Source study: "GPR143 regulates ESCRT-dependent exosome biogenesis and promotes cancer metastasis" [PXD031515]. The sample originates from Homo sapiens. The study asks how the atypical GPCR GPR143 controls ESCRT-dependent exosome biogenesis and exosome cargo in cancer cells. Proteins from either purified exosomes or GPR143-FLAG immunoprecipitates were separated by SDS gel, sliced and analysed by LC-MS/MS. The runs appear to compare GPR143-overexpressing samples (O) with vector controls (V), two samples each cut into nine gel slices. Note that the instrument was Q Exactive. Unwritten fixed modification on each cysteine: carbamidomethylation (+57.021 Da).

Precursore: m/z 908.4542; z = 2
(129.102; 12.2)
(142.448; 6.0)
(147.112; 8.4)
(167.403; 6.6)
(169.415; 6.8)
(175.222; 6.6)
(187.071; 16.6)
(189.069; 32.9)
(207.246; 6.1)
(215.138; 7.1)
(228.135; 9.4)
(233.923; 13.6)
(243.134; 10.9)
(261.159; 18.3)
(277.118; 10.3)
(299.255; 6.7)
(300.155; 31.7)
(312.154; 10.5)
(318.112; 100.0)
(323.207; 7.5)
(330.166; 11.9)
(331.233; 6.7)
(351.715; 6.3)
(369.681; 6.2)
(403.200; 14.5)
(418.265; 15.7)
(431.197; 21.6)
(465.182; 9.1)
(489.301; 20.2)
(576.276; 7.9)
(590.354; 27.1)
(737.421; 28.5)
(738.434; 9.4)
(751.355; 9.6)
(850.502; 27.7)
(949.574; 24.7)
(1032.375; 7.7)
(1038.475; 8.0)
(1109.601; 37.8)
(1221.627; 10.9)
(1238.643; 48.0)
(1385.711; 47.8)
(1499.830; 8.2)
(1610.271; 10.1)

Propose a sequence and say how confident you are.
MGELFECVLFTASLAK, 99%

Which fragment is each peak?
y1 (147.112); y3 (331.233); y4 (418.265); y5 (489.301); y6 (590.354); y7 (737.421); y8 (850.502); y9 (949.574); y10 (1109.601); y11 (1238.643); y12 (1385.711); b2 (189.069); b3 (318.112); b4 (431.197); y1-H2O (129.102); y11-NH3 (1221.627); a4 (403.200); internal GE (187.071); internal EL-CO (215.138); internal EL (243.134); internal LF (261.159); internal FE (277.118); internal GEL (300.155); y7 isotope (738.434)

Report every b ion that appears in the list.
b2, b3 and b4.